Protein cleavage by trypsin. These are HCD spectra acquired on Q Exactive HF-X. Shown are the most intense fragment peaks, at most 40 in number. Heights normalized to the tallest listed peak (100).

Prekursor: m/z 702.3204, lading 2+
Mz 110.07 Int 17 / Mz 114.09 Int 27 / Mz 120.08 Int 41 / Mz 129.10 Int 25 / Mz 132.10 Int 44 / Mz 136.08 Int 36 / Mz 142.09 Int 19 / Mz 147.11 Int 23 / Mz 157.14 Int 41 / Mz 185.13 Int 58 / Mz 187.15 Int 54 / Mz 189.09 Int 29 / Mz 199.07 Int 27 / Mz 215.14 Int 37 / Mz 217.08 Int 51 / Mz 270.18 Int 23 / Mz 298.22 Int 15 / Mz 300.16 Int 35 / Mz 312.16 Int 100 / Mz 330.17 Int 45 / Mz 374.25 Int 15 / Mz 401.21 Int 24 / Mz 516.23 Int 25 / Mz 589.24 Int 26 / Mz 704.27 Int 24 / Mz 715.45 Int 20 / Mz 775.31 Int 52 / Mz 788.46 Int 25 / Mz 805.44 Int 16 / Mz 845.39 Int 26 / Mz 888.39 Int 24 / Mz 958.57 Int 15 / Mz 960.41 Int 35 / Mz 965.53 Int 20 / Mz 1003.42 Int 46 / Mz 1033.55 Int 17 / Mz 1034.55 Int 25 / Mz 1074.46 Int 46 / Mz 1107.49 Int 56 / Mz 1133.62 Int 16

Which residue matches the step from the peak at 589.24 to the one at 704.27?
Difference 115.03, in line with aspartate (D) (residue mass 115.03).

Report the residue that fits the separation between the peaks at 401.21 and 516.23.
Between the peaks lies a gap of 115.02, matching aspartate (D), for which the residue mass is 115.03.

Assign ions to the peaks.
mz,ion
589.24,y5
704.27,y6 +D
775.31,y7 +A
888.39,y8 +I
1003.42,y9 +D
1074.46,y10 +A
217.08,b2 +DT
330.17,b3 +L
401.21,b4 +A
516.23,b5 +D
199.07,b2-H2O
312.16,b3-H2O
189.09,a2
187.15,internal-TL-CO
215.14,internal-TL
300.16,internal-LAD
110.07,immonium H
120.08,immonium F

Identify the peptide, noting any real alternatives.
DTLADIADGHFND
How sure: 0.99
Next best: none
Further peaks fit a co-eluting peptide: ALIFDSAYDAYR, 2+, precursor 702.85. Ions: b2 185.13, b3 298.22, y7 845.39, y8 960.41, y9 1107.49